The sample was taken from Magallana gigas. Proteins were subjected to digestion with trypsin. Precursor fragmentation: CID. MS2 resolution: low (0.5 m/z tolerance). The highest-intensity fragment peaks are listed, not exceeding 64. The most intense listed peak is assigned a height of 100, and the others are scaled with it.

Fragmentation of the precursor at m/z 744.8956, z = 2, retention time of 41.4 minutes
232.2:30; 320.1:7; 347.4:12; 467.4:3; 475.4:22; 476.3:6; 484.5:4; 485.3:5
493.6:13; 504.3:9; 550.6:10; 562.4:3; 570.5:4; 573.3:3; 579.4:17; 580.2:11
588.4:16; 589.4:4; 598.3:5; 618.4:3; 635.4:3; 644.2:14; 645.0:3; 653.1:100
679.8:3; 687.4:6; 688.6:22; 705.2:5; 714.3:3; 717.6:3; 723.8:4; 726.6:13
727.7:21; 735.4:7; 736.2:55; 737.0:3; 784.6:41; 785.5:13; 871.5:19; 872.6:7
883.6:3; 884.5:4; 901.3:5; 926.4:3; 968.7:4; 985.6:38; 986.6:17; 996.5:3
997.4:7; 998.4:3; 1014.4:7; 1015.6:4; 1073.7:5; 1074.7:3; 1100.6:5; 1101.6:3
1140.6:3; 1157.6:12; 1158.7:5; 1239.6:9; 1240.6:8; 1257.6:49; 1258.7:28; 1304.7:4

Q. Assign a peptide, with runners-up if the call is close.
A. LAFGDNSPVIKDGR (very strong)

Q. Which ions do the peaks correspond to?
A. y2 (232.2); y3 (347.4); y4 (475.4); y5 (588.4); y7 (784.6); y8 (871.5); y9 (985.6); y9^2 (493.6); y10 (1100.6); y11 (1157.6); y11^2 (579.4); y12 (1304.7); y12^2 (653.1); y13^2 (688.6); b5 (504.3); b6 (618.4); b12 (1257.6); y9-NH3 (968.7); y11-NH3 (1140.6); b9-H2O (883.6); b9-NH3 (884.5); b10-H2O (996.5); b12-H2O (1239.6); parent-H2O^2 (736.2); y5 13C (589.4); y7 13C (785.5); y8 13C (872.6); y9 13C (986.6); y10 13C (1101.6); y11 13C (1158.7); b12 13C (1258.7)

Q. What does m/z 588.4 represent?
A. It is y5 at m/z 588.4: the last 5 residues (IKDGR), charge 1+.

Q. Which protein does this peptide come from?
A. Aspartate aminotransferase (A0A8W8JXT7), residues 111 to 124; it is shared, with other genes numbering 3.

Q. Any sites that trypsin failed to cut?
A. Missed after K11; count 1.